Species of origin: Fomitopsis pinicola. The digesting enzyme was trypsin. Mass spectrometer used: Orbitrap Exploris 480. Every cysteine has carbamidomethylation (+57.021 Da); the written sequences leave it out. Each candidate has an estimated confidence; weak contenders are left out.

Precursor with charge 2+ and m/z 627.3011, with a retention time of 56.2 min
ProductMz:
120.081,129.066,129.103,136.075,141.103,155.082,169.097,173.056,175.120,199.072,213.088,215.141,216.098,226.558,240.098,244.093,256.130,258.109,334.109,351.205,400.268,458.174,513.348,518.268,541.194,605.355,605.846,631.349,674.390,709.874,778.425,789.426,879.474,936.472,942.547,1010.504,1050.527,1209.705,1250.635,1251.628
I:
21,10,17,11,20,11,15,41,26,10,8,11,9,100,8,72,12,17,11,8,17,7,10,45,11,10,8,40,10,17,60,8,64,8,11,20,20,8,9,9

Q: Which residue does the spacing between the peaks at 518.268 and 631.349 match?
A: The two peaks differ by 113.081; this matches leucine or isoleucine (L/I), residue mass 113.084.

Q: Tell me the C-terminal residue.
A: Residue: arginine (R).

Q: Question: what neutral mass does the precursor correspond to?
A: The calculation (m/z − 1.00728) × 2 returns 1252.588 Da.

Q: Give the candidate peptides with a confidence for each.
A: DGAMTFISQGAR
How sure: very strong

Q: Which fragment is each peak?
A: 175.120 is y1, 518.268 is y5, 631.349 is y6, 778.425 is y7, 879.474 is y8, 1010.504 is y9, 173.056 is b2, 244.093 is b3, 458.174 is b5-H2O, 216.098 is a3, 129.066 is internal GA, 120.081 is immonium F

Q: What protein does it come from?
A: Catalase (DAEQUDRAFT_697473, A0A165M4S2, Daedalea quercina), residues 376 to 387; the same sequence is also encoded elsewhere (other genes: 1).